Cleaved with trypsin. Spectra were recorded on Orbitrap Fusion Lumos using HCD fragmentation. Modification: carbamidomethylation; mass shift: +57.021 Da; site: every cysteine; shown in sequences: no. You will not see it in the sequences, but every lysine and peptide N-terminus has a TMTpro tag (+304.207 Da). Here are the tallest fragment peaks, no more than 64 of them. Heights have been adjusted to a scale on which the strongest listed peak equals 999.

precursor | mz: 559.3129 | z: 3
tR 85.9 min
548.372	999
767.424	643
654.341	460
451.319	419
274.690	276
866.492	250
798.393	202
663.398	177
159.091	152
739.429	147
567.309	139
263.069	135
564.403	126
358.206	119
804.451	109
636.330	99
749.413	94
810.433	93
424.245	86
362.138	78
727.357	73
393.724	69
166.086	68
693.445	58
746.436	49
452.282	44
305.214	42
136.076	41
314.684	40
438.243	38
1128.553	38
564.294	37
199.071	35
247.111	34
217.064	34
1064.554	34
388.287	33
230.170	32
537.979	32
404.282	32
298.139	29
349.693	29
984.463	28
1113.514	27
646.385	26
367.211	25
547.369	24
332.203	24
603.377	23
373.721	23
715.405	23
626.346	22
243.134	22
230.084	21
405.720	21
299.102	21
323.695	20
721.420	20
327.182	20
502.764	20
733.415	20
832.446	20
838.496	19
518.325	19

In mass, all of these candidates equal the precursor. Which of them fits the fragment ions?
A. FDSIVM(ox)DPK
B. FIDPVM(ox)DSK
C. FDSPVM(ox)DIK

Select A (FDSIVM(ox)DPK). Counting the matched b and y ions gives 13 for A, 2 for B and 5 for C.

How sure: high
Labelled peaks: 548.372 y2, 767.424 b4, 654.341 b3, 451.319 y1, 274.690 y2^2+, 866.492 b5, 663.398 y3, 739.429 a4, 567.309 b2, 263.069 internal M(ox)D, 636.330 b3-18, 749.413 b4-18, 810.433 y4, 362.138 internal VM(ox)D, 746.436 y4-64, 452.282 b1, 305.214 whole tag, 1128.553 b7, 247.111 internal VM(ox), 1064.554 b7-64, 537.979 prec-64^3+, 332.203 y3^2+, 373.721 y4-64^2+, 626.346 a3, 405.720 y4^2+, 838.496 a5